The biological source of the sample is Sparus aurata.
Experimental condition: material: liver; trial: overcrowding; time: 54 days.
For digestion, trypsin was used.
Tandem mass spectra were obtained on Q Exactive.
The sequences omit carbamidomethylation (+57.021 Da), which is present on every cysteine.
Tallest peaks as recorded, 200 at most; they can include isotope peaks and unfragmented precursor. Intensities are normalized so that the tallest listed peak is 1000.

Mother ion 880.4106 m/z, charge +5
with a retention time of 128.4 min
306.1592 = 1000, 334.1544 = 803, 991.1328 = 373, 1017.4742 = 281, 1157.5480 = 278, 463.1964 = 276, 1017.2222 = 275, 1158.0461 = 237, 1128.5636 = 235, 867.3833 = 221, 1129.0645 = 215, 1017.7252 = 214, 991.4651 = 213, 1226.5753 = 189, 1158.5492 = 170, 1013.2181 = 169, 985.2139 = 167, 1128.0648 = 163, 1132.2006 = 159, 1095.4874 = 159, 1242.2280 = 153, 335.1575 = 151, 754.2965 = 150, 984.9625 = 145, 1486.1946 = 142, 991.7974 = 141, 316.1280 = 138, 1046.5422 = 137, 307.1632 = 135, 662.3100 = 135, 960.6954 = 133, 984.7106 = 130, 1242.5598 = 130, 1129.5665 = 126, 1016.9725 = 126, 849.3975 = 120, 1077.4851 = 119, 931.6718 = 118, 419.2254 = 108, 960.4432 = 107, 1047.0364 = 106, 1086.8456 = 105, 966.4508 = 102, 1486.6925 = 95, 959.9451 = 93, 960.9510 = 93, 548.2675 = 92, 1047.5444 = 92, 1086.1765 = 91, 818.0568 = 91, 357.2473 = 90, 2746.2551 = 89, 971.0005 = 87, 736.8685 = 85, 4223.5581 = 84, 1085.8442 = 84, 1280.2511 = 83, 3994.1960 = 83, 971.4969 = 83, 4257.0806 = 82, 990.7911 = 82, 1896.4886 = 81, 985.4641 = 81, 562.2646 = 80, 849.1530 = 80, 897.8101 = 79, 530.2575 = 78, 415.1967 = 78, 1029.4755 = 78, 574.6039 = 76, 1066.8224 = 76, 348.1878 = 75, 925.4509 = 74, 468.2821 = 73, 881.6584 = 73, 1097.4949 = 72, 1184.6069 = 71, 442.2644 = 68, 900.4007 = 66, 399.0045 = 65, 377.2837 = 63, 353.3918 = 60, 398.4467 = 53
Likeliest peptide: FWEVISDEHGIDPTGTYHGDSDLQLDRINVYYNEASGGK
Confidence: 90%
Molecular formula: C194H281N51O67 | Error: +0.4 ppm | Intensity explained: 33% | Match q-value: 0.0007 | Organism: Sparus aurata | Order not shown by the fragments: F1-W2, I5-H9, G10-D12, P13-H18, G19-Y32, S36-K39
Annotation: 306.1592 a2, 307.1632 a2 iso1, 334.1544 b2, 335.1575 b2 iso1, 348.1878 y4, 415.1967 int. WEV, 419.2254 y5, 463.1964 b3, 530.2575 y6-H2O, 548.2675 y6, 562.2646 b4, 662.3100 y7, 990.7911 y27 3+, 1085.8442 y30 3+, 1086.1765 y30 3+ iso1, 1157.5480 y21 2+, 1158.0461 y21 2+ iso1, 1158.5492 y21 2+ iso2